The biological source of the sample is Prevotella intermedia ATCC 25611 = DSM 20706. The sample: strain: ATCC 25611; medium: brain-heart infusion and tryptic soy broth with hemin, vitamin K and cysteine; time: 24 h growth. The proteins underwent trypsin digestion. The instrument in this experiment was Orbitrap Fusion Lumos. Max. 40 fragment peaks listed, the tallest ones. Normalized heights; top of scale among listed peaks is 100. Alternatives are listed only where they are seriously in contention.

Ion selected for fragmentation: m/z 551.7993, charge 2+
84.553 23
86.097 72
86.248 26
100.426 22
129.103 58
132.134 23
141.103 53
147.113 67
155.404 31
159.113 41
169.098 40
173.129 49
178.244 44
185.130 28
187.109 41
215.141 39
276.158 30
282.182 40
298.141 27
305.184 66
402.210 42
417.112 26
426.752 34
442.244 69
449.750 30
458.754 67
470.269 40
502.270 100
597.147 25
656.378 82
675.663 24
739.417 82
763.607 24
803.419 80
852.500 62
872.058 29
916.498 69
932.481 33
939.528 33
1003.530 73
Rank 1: VSLM[+15.9949]TIHSAK, probability 0.99
Modifications: oxidation on M4
Error: -1.1 ppm
Share of listed intensity explained: 72%
Precursor neutral mass: 1101.584 Da
Fragment assignments: 147.113 -> y1 | 305.184 -> y3 | 442.244 -> y4 | 656.378 -> y6 | 803.419 -> y7 | 402.210 -> y7²⁺ | 916.498 -> y8 | 458.754 -> y8²⁺ | 1003.530 -> y9 | 502.270 -> y9²⁺ | 187.109 -> b2 | 129.103 -> y1-H2O | 739.417 -> y7-CH4SO | 852.500 -> y8-CH4SO | 426.752 -> y8-CH4SO²⁺ | 449.750 -> y8-H2O²⁺ | 939.528 -> y9-CH4SO | 470.269 -> y9-CH4SO²⁺ | 169.098 -> b2-H2O | 282.182 -> b3-H2O | 159.113 -> a2 | 215.141 -> internal TI | 86.097 -> imm L/I